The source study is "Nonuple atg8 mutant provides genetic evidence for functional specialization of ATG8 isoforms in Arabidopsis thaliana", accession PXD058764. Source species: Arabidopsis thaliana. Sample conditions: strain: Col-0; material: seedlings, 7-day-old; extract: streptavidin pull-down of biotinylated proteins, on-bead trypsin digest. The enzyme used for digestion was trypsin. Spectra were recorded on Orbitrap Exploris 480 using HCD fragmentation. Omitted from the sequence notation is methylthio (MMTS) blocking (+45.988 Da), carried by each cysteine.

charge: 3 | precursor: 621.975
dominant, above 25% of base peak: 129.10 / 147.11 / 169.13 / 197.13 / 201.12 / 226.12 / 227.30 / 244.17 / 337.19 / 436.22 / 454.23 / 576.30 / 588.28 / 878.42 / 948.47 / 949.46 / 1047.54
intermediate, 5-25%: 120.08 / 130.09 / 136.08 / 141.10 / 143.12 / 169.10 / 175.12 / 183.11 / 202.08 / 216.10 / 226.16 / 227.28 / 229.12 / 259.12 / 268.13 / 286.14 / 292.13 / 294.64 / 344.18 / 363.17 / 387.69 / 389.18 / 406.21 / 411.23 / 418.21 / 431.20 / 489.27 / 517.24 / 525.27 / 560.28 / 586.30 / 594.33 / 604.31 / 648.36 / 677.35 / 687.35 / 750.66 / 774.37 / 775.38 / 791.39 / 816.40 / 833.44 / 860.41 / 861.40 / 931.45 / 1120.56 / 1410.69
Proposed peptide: DLPQYQAVASNTSGSTPK [99%]
PTMs: none | Chemical formula: C79H126N22O30 | Calculated mass: 1862.9010 Da | Explained intensity: 61% | Backbone bonds with an ion: 12 of 17 | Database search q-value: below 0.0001 | Observed mass: 1862.903 Da | Stretches of unproven order: D1-L2, P3-Q4, Y5-Q6, G14-T16
Interpreted peaks: 147.11 -> y1, 244.17 -> y2, 489.27 -> y5, 576.30 -> y6, 677.35 -> y7, 791.39 -> y8, 878.42 -> y9, 949.46 -> y10, 560.28 -> y12^2, 1410.69 -> y14, 229.12 -> b2, 454.23 -> b4, 816.40 -> b7, 129.10 -> y1-H2O, 130.09 -> y1-NH3, 226.16 -> y2-H2O, 774.37 -> y8-NH3, 387.69 -> y8-NH3^2, 860.41 -> y9-H2O, 861.40 -> y9-NH3, 431.20 -> y9-NH3^2, 931.45 -> y10-H2O, 436.22 -> b4-H2O, 201.12 -> a2, 202.08 -> internal-SN, 216.10 -> internal-NT, 226.12 -> internal-PQ, 268.13 -> internal-STP-H2O, 286.14 -> internal-STP, 292.13 -> internal-QY, 363.17 -> internal-YQA, 389.18 -> internal-PQY, 517.24 -> internal-PQYQ, 588.28 -> internal-PQYQA, 687.35 -> internal-PQYQAV, 136.08 -> imm Y